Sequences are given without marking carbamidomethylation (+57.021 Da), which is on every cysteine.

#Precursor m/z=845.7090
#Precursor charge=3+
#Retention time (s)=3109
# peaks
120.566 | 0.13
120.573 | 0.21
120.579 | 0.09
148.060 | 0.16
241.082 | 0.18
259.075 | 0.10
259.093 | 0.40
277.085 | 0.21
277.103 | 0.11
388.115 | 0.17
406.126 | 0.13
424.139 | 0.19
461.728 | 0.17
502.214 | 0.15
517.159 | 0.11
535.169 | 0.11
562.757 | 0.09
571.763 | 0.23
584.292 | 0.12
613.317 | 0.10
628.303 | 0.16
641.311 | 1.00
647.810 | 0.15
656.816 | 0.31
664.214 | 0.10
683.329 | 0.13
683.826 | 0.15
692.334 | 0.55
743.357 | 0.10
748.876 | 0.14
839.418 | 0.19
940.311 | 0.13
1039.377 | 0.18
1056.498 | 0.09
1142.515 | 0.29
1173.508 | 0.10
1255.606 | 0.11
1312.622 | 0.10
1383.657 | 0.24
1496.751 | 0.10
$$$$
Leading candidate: unidentified

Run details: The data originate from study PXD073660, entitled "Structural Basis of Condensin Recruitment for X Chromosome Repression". The sample originates from Caenorhabditis elegans. The study asks how the C. elegans dosage compensation condensin IDC is recruited to the X chromosomes and identifies SDC-3 as an adaptor binding the DPY-27 elbow. Purified recombinant condensin IDC subcomplexes and SDC-3 fragments were cross-linked with BS3 and analysed by cross-linking mass spectrometry to support cryo-EM structural modelling. Recorded for this sample: treatment: BS3 cross-linking; dose: 0.5 mM BS3; extract: in-gel trypsin digest of cross-linked bands. The enzyme used for digestion was trypsin. Spectrometer: Orbitrap Ascend.